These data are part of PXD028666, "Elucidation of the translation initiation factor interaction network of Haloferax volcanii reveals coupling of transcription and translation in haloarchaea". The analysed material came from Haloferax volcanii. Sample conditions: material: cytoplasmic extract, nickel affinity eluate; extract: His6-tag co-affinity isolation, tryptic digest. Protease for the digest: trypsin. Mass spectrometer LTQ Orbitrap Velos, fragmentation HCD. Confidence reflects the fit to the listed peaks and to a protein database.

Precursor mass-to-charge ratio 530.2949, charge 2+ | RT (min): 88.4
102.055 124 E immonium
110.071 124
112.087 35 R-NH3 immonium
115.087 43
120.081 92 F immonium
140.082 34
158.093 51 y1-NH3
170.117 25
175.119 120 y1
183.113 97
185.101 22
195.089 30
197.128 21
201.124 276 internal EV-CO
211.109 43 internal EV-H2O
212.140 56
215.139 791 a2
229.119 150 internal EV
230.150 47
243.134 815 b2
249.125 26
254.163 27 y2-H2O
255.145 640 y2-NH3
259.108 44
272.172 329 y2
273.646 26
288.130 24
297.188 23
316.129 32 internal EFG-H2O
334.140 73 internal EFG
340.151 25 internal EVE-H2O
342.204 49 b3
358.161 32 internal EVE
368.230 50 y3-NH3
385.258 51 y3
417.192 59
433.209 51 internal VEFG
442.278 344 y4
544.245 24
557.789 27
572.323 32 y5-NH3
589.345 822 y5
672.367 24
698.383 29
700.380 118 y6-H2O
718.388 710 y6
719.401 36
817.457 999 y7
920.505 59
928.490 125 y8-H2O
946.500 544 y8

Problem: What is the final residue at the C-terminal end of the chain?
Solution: That is arginine (R).

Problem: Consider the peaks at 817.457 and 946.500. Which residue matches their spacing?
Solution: Observed difference: 129.043. Matching residue: glutamate (E). Residue mass: 129.043.

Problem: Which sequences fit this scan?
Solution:
1. IEVEFGLPR (almost certain)

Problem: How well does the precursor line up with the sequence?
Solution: Calculated m/z: 530.2953; error: -0.8 ppm.